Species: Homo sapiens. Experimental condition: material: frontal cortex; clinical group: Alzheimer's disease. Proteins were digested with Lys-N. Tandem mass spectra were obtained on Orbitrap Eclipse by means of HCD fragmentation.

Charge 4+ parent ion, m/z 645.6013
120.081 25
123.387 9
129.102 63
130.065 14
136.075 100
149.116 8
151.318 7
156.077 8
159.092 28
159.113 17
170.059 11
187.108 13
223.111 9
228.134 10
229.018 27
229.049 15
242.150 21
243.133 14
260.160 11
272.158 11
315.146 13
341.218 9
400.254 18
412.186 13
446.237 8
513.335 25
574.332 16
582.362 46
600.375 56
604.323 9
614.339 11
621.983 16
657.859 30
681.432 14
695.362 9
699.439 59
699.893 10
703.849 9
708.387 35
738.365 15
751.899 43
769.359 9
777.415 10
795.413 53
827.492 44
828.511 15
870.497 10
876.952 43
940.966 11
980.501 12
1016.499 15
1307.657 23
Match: KSALLSVQYSSTSSDRPVVKWQL (confidence 0.99)
Modified residues: none | Elemental formula: C115H187N31O36 | Calculated mass: 2578.3755 Da | Error: +0.2 ppm | Share of listed intensity explained: 68% | Protein: Hepatic and glial cell adhesion molecule (HEPACAM, Q14CZ8) | Taxon: Homo sapiens | Observed mass: 2578.376 Da | Order not shown by the fragments: K1-L4, S14-V19, Q22-L23
Peak annotations: 136.075 [immonium Y], 159.092 [immonium W], 159.113 [SV-CO internal], 187.108 [SV internal], 228.134 [VQ internal], 242.150 [y2-H2O], 243.133 [y2-NH3], 260.160 [y2], 272.158 [SAL internal], 315.146 [WQ internal], 341.218 [b7-H2O++], 400.254 [b4], 446.237 [y3], 513.335 [b5], 574.332 [y4], 582.362 [b6-H2O], 600.375 [b6], 614.339 [y10++], 657.859 [y11++], 681.432 [b7-H2O], 699.439 [b7], 708.387 [y12++], 751.899 [y13++], 769.359 [b15-NH3++], 795.413 [y14++], 827.492 [b8], 876.952 [y15++], 940.966 [y16++]